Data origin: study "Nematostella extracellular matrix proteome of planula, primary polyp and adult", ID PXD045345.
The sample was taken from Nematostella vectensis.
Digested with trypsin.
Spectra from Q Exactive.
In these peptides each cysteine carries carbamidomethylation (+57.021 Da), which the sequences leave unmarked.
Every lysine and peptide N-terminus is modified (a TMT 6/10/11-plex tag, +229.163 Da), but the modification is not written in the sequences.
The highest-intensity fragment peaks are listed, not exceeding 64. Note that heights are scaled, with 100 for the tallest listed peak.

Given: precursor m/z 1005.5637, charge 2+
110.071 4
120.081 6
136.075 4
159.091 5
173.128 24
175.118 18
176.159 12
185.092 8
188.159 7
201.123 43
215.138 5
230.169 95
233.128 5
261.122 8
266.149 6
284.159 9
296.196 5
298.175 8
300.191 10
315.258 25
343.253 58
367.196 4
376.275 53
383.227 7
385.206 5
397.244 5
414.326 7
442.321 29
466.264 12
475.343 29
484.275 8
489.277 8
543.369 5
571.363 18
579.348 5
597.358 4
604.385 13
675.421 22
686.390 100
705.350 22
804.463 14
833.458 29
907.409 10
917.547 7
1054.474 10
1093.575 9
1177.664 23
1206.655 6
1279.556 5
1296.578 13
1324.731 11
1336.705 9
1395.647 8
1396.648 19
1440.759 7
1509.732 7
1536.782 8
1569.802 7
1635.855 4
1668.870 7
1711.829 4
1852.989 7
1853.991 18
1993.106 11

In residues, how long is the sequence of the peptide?
13 amino acid residues.

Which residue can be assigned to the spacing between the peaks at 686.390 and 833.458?
A residue mass of 147.068, that of phenylalanine (F), matches the observed gap of 147.068.

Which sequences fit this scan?
LVEDFPYIEAEVK
Match confidence: firm, 99%

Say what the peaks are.
120.081: imm F; 136.075: imm Y; 230.169: tag ion; 233.128: internal PY-CO; 261.122: internal PY; 315.258: a1; 343.253: b1; 376.275: y1; 414.326: a2; 442.321: b2; 475.343: y2; 543.369: a3; 571.363: b3; 604.385: y3; 675.421: y4; 686.390: b4; 804.463: y5; 833.458: b5; 917.547: y6; 1093.575: b7; 1177.664: y8; 1206.655: b8; 1324.731: y9

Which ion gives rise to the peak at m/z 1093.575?
The peak at m/z 1093.575 belongs to b7, i.e. the first 7 residues (LVEDFPY), charge 1+.

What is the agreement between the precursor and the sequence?
Using the theoretical m/z of 1005.5636, one obtains an error of +0.1 ppm.